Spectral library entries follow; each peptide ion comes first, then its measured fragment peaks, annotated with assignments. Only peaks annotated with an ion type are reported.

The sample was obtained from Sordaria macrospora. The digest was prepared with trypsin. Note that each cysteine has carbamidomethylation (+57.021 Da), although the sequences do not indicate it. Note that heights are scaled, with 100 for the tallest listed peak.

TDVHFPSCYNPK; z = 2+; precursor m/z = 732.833
110.071 / 31 = immonium H, 129.102 / 5 = y1-H2O, 136.076 / 3 = immonium Y, 147.113 / 3 = y1, 189.087 / 1 = a2
209.141 / 3 = internal VH-CO, 217.082 / 7 = b2, 226.155 / 6 = y2-H2O, 237.135 / 13 = internal VH, 244.165 / 20 = y2
257.140 / 8 = internal HF-CO, 285.134 / 14 = internal HF, 316.152 / 1 = b3, 327.111 / 1 = internal PSC-H2O, 341.182 / 4 = y3-NH3
345.124 / 2 = internal PSC, 352.163 / 2 = internal DVH, 358.208 / 6 = y3, 384.202 / 10 = internal VHF, 425.214 / 16 = a4
435.199 / 3 = b4-H2O, 438.145 / 2 = internal CYN, 453.209 / 33 = b4, 508.185 / 2 = internal PSCY, 521.271 / 3 = y4
572.283 / 13 = a5, 575.259 / 8 = y9++, 582.271 / 2 = b5-H2O, 600.278 / 26 = b5, 622.230 / 11 = internal PSCYN
624.796 / 4 = y10++, 681.302 / 3 = y5, 768.333 / 4 = y6, 847.374 / 3 = y7-H2O, 848.358 / 4 = y7-NH3
865.387 / 100 = y7, 944.401 / 2 = b8, 994.449 / 2 = y8-H2O, 995.428 / 2 = y8-NH3, 1012.456 / 44 = y8
1107.448 / 2 = b9, 1149.515 / 7 = y9, 1221.492 / 8 = b10
Confidence: near certain, 99%

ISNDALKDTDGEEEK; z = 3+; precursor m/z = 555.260
129.102 / 89 = y1-H2O, 130.086 / 22 = y1-NH3, 147.113 / 28 = y1, 159.077 / 10 = internal DA-CO, 173.128 / 48 = a2
187.071 / 13 = internal DA, 201.123 / 33 = b2, 202.082 / 15 = internal SN, 230.077 / 24 = internal ND, 258.145 / 32 = y2-H2O
276.155 / 38 = y2, 301.114 / 29 = internal NDA, 317.109 / 45 = internal SND, 387.187 / 15 = y3-H2O, 388.144 / 32 = internal SNDA
405.197 / 7 = y3, 484.199 / 5 = b5-NH3, 501.227 / 7 = b5, 591.262 / 60 = y5, 706.284 / 23 = y6
775.836 / 7 = y14++, 807.336 / 33 = y7, 904.347 / 7 = y8-H2O, 922.361 / 100 = y8, 1050.455 / 69 = y9
1146.521 / 6 = y10-NH3, 1234.582 / 7 = y11, 1533.649 / 26 = y14-NH3
Confidence: near certain, 99%

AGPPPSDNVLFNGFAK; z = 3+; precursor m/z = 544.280
120.081 / 28 = immonium F, 129.102 / 17 = y1-H2O, 130.086 / 6 = y1-NH3, 147.113 / 13 = y1, 185.164 / 10 = internal VL-CO
213.160 / 5 = internal VL, 218.149 / 12 = y2, 226.118 / 9 = b3, 319.140 / 14 = internal FNG, 323.171 / 9 = b4
365.220 / 7 = y3, 414.159 / 7 = internal PSDN, 422.240 / 14 = y4, 494.227 / 15 = internal PPPSD, 519.255 / 5 = y5-NH3
536.281 / 29 = y5, 608.267 / 16 = internal PPPSDN, 622.276 / 6 = b7, 666.321 / 5 = y6-NH3, 683.353 / 100 = y6
703.352 / 5 = y13++, 718.310 / 8 = b8-H2O, 719.301 / 16 = b8-NH3, 736.327 / 26 = b8, 796.435 / 71 = y7
817.376 / 5 = b9-H2O, 818.366 / 9 = b9-NH3, 835.394 / 19 = b9
Confidence: near certain, 99%

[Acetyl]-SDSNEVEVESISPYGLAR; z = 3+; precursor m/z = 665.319
157.097 / 2 = internal SP-CO, 173.129 / 5 = internal SI-CO, 175.119 / 7 = y1, 183.113 / 4 = internal SI-H2O, 185.093 / 2 = internal SP
201.123 / 9 = internal SI, 202.083 / 3 = internal SN, 211.108 / 3 = internal EV-H2O, 226.082 / 2 = internal NE-H2O, 227.066 / 18 = b2-H2O
229.117 / 11 = internal EV, 244.093 / 8 = internal NE, 245.075 / 4 = b2, 246.157 / 3 = y2, 288.156 / 2 = internal SIS
304.114 / 4 = a3, 314.097 / 5 = b3-H2O, 318.145 / 2 = internal PYG, 331.125 / 2 = internal SNE, 332.110 / 4 = b3
340.150 / 3 = internal EVE-H2O, 343.161 / 3 = internal NEV, 358.161 / 4 = internal EVE, 416.261 / 16 = y4, 428.141 / 5 = b4-H2O
429.125 / 3 = b4-NH3, 446.151 / 6 = b4, 557.178 / 7 = b5-H2O, 558.175 / 2 = b5-NH3, 575.193 / 31 = b5
579.324 / 15 = y5, 656.250 / 3 = b6-H2O, 657.240 / 5 = b6-NH3, 674.262 / 13 = b6, 676.377 / 98 = y6
746.386 / 3 = y7-NH3, 763.410 / 100 = y7, 785.295 / 2 = b7-H2O, 786.279 / 4 = b7-NH3, 803.300 / 9 = b7
876.490 / 12 = y8, 902.363 / 3 = b8, 963.525 / 24 = y9, 1092.568 / 16 = y10, 1320.661 / 3 = y12
1321.664 / 4 = y12 isotope
Confidence: near certain, 99%

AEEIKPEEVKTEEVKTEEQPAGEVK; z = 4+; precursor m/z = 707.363
201.087 / 68 = b2, 228.172 / 7 = y2-H2O, 246.180 / 50 = y2, 300.670 / 7 = y6++, 330.129 / 80 = b3
355.162 / 9 = internal EQP, 358.161 / 15 = internal EEV, 360.139 / 9 = internal TEE, 415.220 / 11 = y4-NH3, 432.247 / 9 = y4
443.214 / 11 = b4, 583.307 / 28 = y6-NH3, 600.333 / 100 = y6, 601.322 / 8 = y16+++, 608.316 / 9 = y11++
657.849 / 11 = y12++, 711.362 / 15 = y7-NH3, 752.711 / 35 = y20+++, 786.876 / 12 = y14++, 795.412 / 28 = y21+++
797.394 / 12 = b7, 828.405 / 9 = y15-H2O++, 837.416 / 51 = y15++, 901.464 / 10 = y16++, 926.439 / 24 = b8
1025.503 / 35 = b9, 1087.520 / 42 = y10, 1128.557 / 46 = y20++
Confidence: near certain, 99%

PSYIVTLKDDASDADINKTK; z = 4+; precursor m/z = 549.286
167.081 / 19 = b2-H2O, 185.092 / 56 = b2, 248.160 / 40 = y2, 302.097 / 14 = internal DDA, 330.145 / 50 = b3-H2O
348.155 / 94 = b3, 376.255 / 26 = y3, 433.243 / 47 = a4, 461.239 / 73 = b4, 490.299 / 100 = y4
560.305 / 39 = b5, 603.382 / 66 = y5, 643.335 / 24 = b6-H2O, 661.349 / 13 = b6, 718.414 / 57 = y6
771.430 / 49 = y7-H2O, 789.439 / 46 = y7, 904.463 / 15 = y8, 991.499 / 15 = y9, 1292.583 / 20 = y12
Confidence: near certain, 99%